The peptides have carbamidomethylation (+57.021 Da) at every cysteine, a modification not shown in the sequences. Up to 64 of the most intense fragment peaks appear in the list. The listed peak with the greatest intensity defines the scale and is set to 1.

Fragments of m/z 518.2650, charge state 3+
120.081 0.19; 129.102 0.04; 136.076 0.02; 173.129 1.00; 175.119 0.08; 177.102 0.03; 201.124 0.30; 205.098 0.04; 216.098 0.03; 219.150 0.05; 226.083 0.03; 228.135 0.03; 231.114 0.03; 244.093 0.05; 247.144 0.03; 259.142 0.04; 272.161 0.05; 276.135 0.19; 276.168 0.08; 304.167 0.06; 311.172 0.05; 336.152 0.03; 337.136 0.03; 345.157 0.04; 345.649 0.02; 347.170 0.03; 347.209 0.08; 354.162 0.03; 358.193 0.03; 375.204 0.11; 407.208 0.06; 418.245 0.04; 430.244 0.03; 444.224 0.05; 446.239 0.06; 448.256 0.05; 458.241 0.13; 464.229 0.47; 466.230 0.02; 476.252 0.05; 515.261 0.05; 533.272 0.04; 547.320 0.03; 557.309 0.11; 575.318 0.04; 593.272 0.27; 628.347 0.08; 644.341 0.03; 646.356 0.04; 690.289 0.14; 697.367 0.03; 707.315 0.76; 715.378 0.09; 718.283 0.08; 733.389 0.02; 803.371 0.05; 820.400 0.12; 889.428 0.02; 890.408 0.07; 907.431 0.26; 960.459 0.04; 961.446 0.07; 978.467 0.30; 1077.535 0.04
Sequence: SIAGFVASINEGMTR
Confidence in the match: 0.99
Modifications: none
Elemental formula: C66H109N19O22S
Calculated monoisotopic mass: 1551.7715 Da
Precursor error: +1.1 ppm
Bond coverage: 12 of 14
Protein match: Piwi-like protein 1 (Piwil1, Q9JMB7)
Position in protein: 644-658
Residues the ladder does not order: S1-I2, G4-F5
Marked peaks: [(175.119, "y(1)"), (276.168, "y(2)"), (407.208, "y(3)"), (464.229, "y(4)"), (593.272, "y(5)"), (707.315, "y(6)"), (354.162, "y(6) 2+"), (820.400, "y(7)"), (907.431, "y(8)"), (978.467, "y(9)"), (1077.535, "y(10)"), (201.124, "b(2)"), (272.161, "b(3)"), (476.252, "b(5)"), (575.318, "b(6)"), (646.356, "b(7)"), (733.389, "b(8)"), (259.142, "y(2)-NH3"), (690.289, "y(6)-NH3"), (345.157, "y(6)-H2O 2+"), (345.649, "y(6)-NH3 2+"), (803.371, "y(7)-NH3"), (889.428, "y(8)-H2O"), (890.408, "y(8)-NH3"), (960.459, "y(9)-H2O"), (961.446, "y(9)-NH3"), (311.172, "b(4)-H2O"), (458.241, "b(5)-H2O"), (557.309, "b(6)-H2O"), (628.347, "b(7)-H2O"), (715.378, "b(8)-H2O"), (173.129, "a(2)"), (448.256, "a(5)"), (547.320, "a(6)"), (177.102, "int(GF-CO)"), (205.098, "int(GF)"), (216.098, "int(NE-CO)"), (219.150, "int(FV-CO)"), (226.083, "int(NE-H2O)"), (228.135, "int(IN)"), (244.093, "int(NE)"), (247.144, "int(FV)"), (276.135, "int(AGF)"), (304.167, "int(GFV)"), (375.204, "int(AGFV)"), (120.081, "immonium F")]

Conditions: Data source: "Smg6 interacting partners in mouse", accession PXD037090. The material is from Mus musculus. Conditions of this sample: material: chromatoid body from testis; genotype: control (Smg6 floxed, Ngn3-Cre negative); extract: DDX4 immunoprecipitation (chromatoid body isolation). The digestion used trypsin. The spectra come from LTQ Orbitrap Elite, and fragmentation was by HCD.